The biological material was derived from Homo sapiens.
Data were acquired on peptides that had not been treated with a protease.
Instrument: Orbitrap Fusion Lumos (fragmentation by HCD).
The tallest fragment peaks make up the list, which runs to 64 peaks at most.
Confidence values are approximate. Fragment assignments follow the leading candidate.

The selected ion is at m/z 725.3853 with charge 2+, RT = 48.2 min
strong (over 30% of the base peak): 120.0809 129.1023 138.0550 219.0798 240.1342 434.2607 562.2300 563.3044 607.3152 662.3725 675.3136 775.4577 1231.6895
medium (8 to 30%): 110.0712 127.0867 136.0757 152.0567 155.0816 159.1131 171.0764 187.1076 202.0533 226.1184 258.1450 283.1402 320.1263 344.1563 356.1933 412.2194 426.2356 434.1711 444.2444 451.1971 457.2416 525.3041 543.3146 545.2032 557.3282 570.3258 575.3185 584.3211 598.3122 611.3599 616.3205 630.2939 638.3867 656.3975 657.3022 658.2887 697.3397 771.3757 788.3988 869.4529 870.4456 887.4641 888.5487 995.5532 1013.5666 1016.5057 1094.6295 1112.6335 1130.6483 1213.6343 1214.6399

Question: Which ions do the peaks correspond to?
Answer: b2-CH4SO at 155.08; internal SV-CO at 159.11; internal SV at 187.11; b2 at 219.08; internal EK-H2O at 240.13; internal EK at 258.15; b3 at 320.13; internal TNQ at 344.16; internal NQI at 356.19; b4 at 434.17; y4 at 434.26; internal VEKS at 444.24; internal TNQI at 457.24; b5-NH3 at 545.20; b5 at 562.23; y5 at 563.30; b11-H2O(2+) at 607.32; b11(2+) at 616.32; b6-H2O at 657.30; b6-NH3 at 658.29; y6 at 662.37; b6 at 675.31; b7-NH3 at 771.38; y7 at 775.46; b7 at 788.40; b8-H2O at 869.45; b8-NH3 at 870.45; b8 at 887.46; y8 at 888.55; b9 at 1016.51; y10-H2O at 1112.63; y10 at 1130.65; b11-H2O at 1213.63; b11-H2O 13C at 1214.64; y11 at 1231.69

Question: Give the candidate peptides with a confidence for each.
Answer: {"AM[Oxidation]TNQILVEKSVT": "very high, 99%"}

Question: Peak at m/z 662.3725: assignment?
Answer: The ion y6 gives the peak at m/z 662.3725; it corresponds to the last 6 residues (VEKSVT), charge 1+.

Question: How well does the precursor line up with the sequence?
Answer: The error is +1.1 ppm, given a calculated m/z of 725.3845.

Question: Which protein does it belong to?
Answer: Carbamoyl-phosphate synthase [ammonia], mitochondrial (CPS1, P31327), residues 615 to 627.

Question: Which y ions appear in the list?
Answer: y4, y5, y6, y7, y8, y10 and y11.